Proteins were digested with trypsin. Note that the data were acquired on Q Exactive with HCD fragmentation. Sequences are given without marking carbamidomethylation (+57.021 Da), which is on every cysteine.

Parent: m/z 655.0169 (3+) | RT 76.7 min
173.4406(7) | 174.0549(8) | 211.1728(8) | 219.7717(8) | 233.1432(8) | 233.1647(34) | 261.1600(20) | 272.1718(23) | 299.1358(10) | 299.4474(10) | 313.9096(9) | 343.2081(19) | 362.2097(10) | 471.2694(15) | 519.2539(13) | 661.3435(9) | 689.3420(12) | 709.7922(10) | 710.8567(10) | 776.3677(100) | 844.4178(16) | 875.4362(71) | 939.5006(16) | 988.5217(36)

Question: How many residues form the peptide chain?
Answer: It contains 17 residues.

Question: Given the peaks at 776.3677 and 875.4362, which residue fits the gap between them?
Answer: The gap amounts to 99.0685; the matching residue is valine (V) at residue mass 99.0684.

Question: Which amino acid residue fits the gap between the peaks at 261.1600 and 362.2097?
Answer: Delta = 101.0497; match: threonine (T) (residue mass 101.0477).

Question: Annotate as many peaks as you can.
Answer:
  233.1647 a2+
  261.1600 b2+
  272.1718 y2+
  299.1358 PNS internal
  343.2081 y3+
  362.2097 b3+
  471.2694 y4+
  689.3420 y5+
  776.3677 y6+
  844.4178 b8-H2O+
  875.4362 y7+
  988.5217 y8+

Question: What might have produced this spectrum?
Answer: FLTTTPNSLLVSW(diox)QAPR
Assignment confidence: 90%